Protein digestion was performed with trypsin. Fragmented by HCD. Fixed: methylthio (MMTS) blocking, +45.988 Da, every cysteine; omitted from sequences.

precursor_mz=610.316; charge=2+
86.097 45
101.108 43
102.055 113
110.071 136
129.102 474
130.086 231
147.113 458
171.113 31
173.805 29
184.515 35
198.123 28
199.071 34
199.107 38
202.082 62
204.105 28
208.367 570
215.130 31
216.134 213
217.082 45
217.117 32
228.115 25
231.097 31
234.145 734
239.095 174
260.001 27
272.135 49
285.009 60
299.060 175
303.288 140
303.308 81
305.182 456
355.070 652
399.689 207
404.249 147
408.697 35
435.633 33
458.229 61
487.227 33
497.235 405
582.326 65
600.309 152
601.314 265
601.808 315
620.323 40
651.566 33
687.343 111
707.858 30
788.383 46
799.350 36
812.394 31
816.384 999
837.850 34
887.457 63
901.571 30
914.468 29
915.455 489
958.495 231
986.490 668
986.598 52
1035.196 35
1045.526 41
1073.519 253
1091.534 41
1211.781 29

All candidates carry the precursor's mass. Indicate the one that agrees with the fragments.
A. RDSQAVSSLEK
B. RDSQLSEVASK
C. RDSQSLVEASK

B, which is RDSQLSEVASK. Matching b and y ions: 4 for A, 15 for B and 10 for C.

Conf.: 99%
Peak assignments:
147.11 y1
234.15 y2
305.18 y3
404.25 y4
620.32 y6
272.14 b2
487.23 b4
600.31 b5
687.34 b6
816.38 b7
408.70 b7²⁺
915.46 b8
458.23 b8²⁺
986.49 b9
1073.52 b10
129.10 y1-H2O
130.09 y1-NH3
216.13 y2-H2O
217.12 y2-NH3
1045.53 y10-H2O
799.35 b7-NH3
399.69 b7-H2O²⁺
788.38 a7
887.46 a8
958.50 a9
601.31 parent-H2O²⁺
601.81 parent-NH3²⁺
171.11 VA internal
199.07 SE-H2O internal
217.08 SE internal
86.10 immonium L/I
101.11 immonium K
102.06 immonium E